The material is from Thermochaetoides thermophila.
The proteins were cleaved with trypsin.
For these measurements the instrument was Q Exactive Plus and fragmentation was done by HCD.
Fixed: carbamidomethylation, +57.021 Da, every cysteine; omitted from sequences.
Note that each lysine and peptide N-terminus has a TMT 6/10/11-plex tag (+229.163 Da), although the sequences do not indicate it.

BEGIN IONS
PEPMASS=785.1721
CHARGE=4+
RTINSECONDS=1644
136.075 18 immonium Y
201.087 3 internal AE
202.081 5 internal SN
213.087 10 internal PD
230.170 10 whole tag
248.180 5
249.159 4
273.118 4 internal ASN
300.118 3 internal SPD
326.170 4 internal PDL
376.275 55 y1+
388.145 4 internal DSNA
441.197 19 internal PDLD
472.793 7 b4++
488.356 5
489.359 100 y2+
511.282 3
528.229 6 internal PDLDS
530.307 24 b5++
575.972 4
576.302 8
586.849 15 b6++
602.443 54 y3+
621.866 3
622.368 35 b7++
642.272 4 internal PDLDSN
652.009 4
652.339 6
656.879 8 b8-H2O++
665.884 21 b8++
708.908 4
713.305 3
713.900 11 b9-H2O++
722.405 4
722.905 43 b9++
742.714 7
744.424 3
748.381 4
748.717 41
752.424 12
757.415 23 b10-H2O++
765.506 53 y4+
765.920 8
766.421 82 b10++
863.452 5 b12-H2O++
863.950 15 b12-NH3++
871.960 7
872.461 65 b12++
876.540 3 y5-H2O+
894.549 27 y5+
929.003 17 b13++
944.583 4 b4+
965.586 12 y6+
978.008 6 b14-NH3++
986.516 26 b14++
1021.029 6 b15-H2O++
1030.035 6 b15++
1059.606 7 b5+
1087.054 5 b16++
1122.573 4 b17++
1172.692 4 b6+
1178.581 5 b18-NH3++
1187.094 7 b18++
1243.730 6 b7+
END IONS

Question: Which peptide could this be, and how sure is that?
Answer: KLEDDIASNSPDLDSNAEYILK
Assignment confidence: 0.99

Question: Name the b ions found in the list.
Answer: b4, b5, b6, b7, b8, b9, b10, b12, b13, b14, b15, b16, b17 and b18.